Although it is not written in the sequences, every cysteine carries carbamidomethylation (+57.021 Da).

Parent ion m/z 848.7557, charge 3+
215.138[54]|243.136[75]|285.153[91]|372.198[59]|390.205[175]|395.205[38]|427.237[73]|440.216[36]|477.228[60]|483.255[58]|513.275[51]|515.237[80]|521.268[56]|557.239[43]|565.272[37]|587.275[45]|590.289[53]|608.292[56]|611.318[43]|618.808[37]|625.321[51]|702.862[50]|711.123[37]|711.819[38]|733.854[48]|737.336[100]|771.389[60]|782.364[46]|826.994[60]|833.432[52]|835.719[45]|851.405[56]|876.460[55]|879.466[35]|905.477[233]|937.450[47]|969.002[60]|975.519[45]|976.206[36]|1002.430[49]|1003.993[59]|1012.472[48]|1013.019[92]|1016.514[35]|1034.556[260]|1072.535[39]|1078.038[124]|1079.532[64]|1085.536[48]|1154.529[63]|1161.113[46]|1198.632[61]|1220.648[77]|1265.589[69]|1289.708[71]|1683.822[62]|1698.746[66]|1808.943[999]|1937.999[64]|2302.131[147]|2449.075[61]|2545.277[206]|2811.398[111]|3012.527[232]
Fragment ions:
1085.536,y10
1198.632,y11
771.389,y14(2+)
1808.943,y17
969.002,y18(2+)
1078.038,y20(2+)
2302.131,y21
243.136,b2
390.205,b3
1003.993,y19-17(2+)
372.198,b3-18
215.138,a2
483.255,int(PAVSQ)
611.318,int(PAVSQQ)
Sequences that fit:
#1 ELFMSQPAVSQQISMLEAHVGNK	strong
Modified residues: none; Molecular formula: C110H178N30O35S2; Calculated monoisotopic mass: 2543.2512 Da; Share of listed intensity explained: 37%; Measured neutral mass: 2543.245 Da; Residues whose order the peaks leave open: E1-L2, M4-S5, P7-V9, S10-Q12, S14-K23

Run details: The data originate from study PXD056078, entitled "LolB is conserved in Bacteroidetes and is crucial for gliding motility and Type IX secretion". Source species: Flavobacterium johnsoniae. The sample was digested using trypsin. Note that the instrument was timsTOF Pro.